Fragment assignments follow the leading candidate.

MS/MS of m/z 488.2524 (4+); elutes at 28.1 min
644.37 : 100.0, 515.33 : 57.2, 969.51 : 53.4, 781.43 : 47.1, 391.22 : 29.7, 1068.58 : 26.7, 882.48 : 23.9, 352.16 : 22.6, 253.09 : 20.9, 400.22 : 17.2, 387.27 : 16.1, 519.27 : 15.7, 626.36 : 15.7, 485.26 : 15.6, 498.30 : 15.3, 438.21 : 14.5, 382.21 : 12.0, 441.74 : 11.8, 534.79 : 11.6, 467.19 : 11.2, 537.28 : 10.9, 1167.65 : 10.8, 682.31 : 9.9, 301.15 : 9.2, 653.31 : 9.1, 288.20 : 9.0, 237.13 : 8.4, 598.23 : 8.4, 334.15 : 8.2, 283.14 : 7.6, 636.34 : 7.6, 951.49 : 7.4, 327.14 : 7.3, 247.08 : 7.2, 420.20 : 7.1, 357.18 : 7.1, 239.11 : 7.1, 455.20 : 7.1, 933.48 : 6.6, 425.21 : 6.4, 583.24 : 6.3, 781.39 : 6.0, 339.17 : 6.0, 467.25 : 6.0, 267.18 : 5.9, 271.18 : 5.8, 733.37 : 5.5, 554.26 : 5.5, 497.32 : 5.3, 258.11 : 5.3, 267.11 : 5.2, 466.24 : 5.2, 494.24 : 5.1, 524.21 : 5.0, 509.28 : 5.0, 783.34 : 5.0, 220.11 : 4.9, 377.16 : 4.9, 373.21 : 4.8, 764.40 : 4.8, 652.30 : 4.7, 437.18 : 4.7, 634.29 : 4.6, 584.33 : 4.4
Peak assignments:
y2 288.20
y3 387.27
y4 515.33
y5 644.37
y6 781.43
y6^2+ 391.22
y7 882.48
y7^2+ 441.74
y8 969.51
y8^2+ 485.26
y9 1068.58
y9^2+ 534.79
y10 1167.65
y10^2+ 584.33
b2 247.08
b5 598.23
b7 783.34
y2-NH3 271.18
y4-H2O 497.32
y4-NH3 498.30
y5-H2O 626.36
y6-NH3 764.40
y6-H2O^2+ 382.21
y8-H2O 951.49
internal-VH 237.13
internal-TH 239.11
internal-HD 253.09
internal-EQ 258.11
internal-HE 267.11
internal-DGK 301.15
internal-EQV-H2O 339.17
internal-DVH 352.16
internal-EQV 357.18
internal-DGKV 400.22
internal-VSTH 425.21
internal-HDGK 438.21
internal-DVHD 467.19
internal-HEQV 494.24
Candidate: MDVHDGKVVSTHEQVLR
Probability correct: 99%
Modifications: none; Chemical formula: C82H136N26O27S; Calculated mass: 1948.9789 Da; Mass error: +0.8 ppm; Explained intensity: 79%; Backbone bonds with an ion: 11 of 16; Cleavage: one end was not made by the enzyme; Order not shown by the fragments: M1-D2, V3-D5, G6-K7, L16-R17

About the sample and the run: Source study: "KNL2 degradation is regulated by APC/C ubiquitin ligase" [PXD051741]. Origin (species): Arabidopsis thaliana. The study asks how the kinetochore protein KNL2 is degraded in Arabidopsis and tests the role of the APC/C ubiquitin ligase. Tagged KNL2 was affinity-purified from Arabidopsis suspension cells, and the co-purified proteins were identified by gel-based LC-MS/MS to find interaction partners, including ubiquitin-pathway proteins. Experimental condition: extract: IgG bead affinity purification, in-gel tryptic digest. Enzyme: trypsin. Tandem mass spectra were obtained on maXis.